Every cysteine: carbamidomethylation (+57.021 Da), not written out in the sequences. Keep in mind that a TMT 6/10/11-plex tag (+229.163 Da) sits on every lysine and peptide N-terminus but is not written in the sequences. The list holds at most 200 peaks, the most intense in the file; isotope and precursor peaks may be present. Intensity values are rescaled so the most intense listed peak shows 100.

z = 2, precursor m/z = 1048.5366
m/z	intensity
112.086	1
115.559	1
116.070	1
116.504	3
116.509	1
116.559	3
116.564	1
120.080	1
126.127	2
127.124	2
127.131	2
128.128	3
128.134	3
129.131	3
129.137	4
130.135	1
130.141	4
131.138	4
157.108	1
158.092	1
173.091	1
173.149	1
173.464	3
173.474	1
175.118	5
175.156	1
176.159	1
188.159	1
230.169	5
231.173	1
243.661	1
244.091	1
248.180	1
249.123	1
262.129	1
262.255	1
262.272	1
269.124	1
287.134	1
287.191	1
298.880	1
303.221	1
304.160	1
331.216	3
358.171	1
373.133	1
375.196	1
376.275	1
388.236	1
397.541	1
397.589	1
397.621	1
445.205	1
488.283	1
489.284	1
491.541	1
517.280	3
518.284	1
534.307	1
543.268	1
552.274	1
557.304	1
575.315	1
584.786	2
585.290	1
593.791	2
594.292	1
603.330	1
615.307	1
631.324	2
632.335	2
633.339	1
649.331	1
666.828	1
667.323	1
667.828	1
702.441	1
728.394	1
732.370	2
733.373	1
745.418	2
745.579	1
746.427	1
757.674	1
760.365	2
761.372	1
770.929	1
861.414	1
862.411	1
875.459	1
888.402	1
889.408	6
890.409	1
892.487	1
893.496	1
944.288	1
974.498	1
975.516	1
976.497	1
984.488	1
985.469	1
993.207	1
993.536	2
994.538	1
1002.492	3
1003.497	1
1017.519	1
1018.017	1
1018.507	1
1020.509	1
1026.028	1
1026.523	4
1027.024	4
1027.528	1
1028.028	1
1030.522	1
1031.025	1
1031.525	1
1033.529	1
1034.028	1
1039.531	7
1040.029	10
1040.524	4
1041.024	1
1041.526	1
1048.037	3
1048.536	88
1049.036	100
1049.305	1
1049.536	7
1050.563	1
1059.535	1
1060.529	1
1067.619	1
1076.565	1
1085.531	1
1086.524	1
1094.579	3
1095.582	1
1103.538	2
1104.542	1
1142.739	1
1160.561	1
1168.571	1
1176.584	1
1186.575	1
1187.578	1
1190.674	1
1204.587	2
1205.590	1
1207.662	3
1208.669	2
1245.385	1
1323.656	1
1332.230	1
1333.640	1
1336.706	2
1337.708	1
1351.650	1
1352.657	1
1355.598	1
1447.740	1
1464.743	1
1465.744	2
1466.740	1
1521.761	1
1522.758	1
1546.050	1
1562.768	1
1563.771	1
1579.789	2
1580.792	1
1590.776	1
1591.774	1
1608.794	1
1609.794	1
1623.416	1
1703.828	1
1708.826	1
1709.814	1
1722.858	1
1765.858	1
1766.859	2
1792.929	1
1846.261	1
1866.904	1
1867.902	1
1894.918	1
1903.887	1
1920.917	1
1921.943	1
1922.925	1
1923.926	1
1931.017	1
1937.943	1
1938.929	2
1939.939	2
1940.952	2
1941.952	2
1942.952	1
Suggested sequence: TGENEELTTFLGSLAER
Confidence: 0.99
Mods: only the fixed ones
Elemental formula: C87[13C]4H147N22[15N]O33
Calculated mass: 2095.0636 Da
Intensity explained: 85%
Bond coverage: 16 of 16
Matched peaks:
- 175.118: y1
- 304.160: y2
- 375.196: y3
- 488.283: y4
- 575.315: y5
- 632.335: y6
- 745.418: y7
- 892.487: y8
- 993.536: y9
- 1094.579: y10
- 1207.662: y11
- 1336.706: y12
- 1465.744: y13
- 1579.789: y14
- 1708.826: y15
- 1765.858: y16
- 331.216: b1
- 388.236: b2
- 517.280: b3
- 631.324: b4
- 760.365: b5
- 889.408: b6
- 1002.492: b7
- 1103.538: b8
- 1204.587: b9
- 1351.650: b10
- 1464.743: b11
- 1521.761: b12
- 1608.794: b13
- 1792.929: b15
- 1921.943: b16
- 157.108: y1-H2O
- 158.092: y1-NH3
- 287.134: y2-NH3
- 358.171: y3-NH3
- 557.304: y5-H2O
- 615.307: y6-NH3
- 728.394: y7-NH3
- 875.459: y8-NH3
- 975.516: y9-H2O
- 976.497: y9-NH3
- 1076.565: y10-H2O
- 1447.740: y13-H2O
- 1562.768: y14-NH3
- 984.488: b7-H2O
- 985.469: b7-NH3
- 1085.531: b8-H2O
- 1186.575: b9-H2O
- 1333.640: b10-H2O
- 1590.776: b13-H2O
- 303.221: a1
- 489.284: a3
- 603.330: a4
- 732.370: a5
- 861.414: a6
- 974.498: a7
- 1176.584: a9
- 1323.656: a10
- 1580.792: a13
- 1039.531: parent-H2O^2+
- 1040.029: parent-NH3^2+
- 1048.536: parent^2+
- 244.091: internal EN
- 249.123: internal TF
- 373.133: internal ENE
- 112.086: R-NH3 immonium
- 120.080: F immonium
- 230.169: intact tag
- 126.127: tag reporter
- 127.124: tag reporter
- 127.131: tag reporter
- 128.128: tag reporter
- 128.134: tag reporter
- 129.131: tag reporter
- 129.137: tag reporter
- 130.135: tag reporter
- 130.141: tag reporter
- 131.138: tag reporter
- 231.173: intact tag M+1
- 518.284: b3 M+1
- 633.339: y6 M+1
- 733.373: a5 M+1
- 746.427: y7 M+1
- 761.372: b5 M+1
- 862.411: a6 M+1
- 890.409: b6 M+1
- 893.496: y8 M+1
- 994.538: y9 M+1
- 1003.497: b7 M+1
- 1040.524: parent-NH3^2+ M+1
- 1041.024: parent-NH3^2+ M+2
- 1041.526: parent-NH3^2+ M+3
- 1049.036: parent^2+ M+1
- 1049.536: parent^2+ M+2
- 1095.582: y10 M+1
- 1104.542: b8 M+1
- 1187.578: b9-H2O M+1
- 1205.590: b9 M+1
- 1208.669: y11 M+1
- 1337.708: y12 M+1
- 1352.657: b10 M+1
- 1466.740: y13 M+1
- 1522.758: b12 M+1
- 1563.771: y14-NH3 M+1
- 1591.774: b13-H2O M+1
- 1609.794: b13 M+1
- 1766.859: y16 M+1

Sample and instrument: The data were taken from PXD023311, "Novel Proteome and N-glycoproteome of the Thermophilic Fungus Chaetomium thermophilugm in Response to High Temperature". The material is from Thermochaetoides thermophila. The sample: strain: CGMCC 3.17990; material: mycelium; medium: CCM medium; time: 3 days growth; temperature: 30, 50 and 55 °C mixed in one TMT set; fraction: 12. Enzyme used for proteolysis: trypsin. Note that the data were acquired on Q Exactive Plus with HCD fragmentation.